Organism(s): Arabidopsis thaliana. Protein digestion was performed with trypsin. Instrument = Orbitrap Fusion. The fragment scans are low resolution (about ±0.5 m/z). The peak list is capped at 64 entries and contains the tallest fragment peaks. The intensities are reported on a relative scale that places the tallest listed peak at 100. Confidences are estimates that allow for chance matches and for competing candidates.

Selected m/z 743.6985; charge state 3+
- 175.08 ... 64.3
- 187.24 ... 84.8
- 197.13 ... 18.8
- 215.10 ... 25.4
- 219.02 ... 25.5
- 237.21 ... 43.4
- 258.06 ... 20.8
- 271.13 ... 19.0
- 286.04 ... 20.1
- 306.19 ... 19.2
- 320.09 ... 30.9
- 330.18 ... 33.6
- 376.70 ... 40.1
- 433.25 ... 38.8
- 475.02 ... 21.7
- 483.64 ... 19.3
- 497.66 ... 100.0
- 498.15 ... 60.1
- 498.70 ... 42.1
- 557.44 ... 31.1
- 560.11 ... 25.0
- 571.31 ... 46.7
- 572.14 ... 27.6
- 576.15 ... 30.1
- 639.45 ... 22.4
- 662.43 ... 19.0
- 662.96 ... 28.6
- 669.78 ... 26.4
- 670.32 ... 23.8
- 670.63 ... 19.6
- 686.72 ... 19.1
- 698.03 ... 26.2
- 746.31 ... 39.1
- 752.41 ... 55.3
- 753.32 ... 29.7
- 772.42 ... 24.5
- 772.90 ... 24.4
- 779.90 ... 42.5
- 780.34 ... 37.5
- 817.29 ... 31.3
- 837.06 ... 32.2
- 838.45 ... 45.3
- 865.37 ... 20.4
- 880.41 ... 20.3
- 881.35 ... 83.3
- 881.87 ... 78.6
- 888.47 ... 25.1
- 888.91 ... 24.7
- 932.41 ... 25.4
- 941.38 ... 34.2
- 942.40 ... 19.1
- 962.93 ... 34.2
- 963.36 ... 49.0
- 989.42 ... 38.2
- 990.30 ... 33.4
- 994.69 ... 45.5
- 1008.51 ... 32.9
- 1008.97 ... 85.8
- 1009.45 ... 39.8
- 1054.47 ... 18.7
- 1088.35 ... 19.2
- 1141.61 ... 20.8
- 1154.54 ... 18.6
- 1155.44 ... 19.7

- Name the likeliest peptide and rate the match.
  RDHMVLLEFVTAAGITHGM(+15.99)D
Confidence in the match: 0.90
Next best: RDHMVLLEFVTAAGITH(+15.99)GMD (confidence 0.05)

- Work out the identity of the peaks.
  {"320.09": "b5(2+) or y3-H2O", "376.70": "b6(2+)", "433.25": "b7(2+)", "475.02": "y4", "571.31": "b9(2+)", "576.15": "y5", "639.45": "b5", "662.43": "b11-H2O(2+)", "698.03": "b12-H2O(2+)", "746.31": "y7", "752.41": "b6", "753.32": "b6 isotope", "817.29": "y8", "865.37": "b7", "888.47": "y9", "989.42": "y10", "994.69": "b8", "1088.35": "y11", "1141.61": "b9"}

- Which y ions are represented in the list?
  y4, y5, y7, y8, y9, y10 and y11.

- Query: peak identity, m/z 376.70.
  The peak at m/z 376.70 is assigned to b6(2+), which represents the first 6 residues (RDHMVL), charge 2+.